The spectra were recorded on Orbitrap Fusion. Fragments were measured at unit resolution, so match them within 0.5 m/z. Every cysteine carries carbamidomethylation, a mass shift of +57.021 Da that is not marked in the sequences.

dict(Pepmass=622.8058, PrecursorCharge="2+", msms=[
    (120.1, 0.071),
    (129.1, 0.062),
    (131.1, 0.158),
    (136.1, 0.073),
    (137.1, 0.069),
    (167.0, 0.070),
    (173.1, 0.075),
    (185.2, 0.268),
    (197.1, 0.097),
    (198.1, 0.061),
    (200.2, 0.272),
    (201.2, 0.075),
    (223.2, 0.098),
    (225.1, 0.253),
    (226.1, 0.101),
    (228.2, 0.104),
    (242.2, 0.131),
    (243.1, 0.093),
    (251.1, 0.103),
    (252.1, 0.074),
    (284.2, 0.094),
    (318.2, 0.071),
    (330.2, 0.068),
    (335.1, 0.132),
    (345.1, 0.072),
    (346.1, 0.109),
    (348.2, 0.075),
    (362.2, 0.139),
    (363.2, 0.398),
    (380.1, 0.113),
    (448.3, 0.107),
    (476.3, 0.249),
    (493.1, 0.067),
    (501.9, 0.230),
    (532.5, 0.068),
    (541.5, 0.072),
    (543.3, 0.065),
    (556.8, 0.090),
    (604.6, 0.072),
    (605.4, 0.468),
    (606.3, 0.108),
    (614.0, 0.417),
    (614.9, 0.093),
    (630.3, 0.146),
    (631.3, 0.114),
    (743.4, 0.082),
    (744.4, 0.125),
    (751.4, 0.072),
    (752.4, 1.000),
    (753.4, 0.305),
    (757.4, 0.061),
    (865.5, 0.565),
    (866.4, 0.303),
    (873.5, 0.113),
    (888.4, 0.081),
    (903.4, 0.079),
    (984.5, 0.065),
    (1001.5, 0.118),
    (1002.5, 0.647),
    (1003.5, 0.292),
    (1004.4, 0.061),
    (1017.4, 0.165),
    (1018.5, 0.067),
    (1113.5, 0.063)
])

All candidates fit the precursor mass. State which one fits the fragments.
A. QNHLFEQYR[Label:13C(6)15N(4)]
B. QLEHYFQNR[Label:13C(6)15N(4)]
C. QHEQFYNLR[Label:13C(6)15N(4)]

QNHLFEQYR[Label:13C(6)15N(4)], candidate A. Number of matched b and y ions: 11 for A, 4 for B and 2 for C.

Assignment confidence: confident
Ion assignments: {"185.2": "y1+", "348.2": "y2+", "476.3": "y3+", "605.4": "y4+", "752.4": "y5+", "865.5": "y6+", "1002.5": "y7+", "501.9": "y7++", "243.1": "b2+", "380.1": "b3+", "167.0": "y1-H2O+", "330.2": "y2-H2O+", "984.5": "y7-H2O+", "225.1": "b2-H2O+", "362.2": "b3-H2O+", "363.2": "b3-NH3+", "751.4": "b6-H2O+", "614.0": "prec-H2O++", "120.1": "imm(F)", "136.1": "imm(Y)", "606.3": "y4+ M+1", "753.4": "y5+ M+1", "866.4": "y6+ M+1", "1003.5": "y7+ M+1"}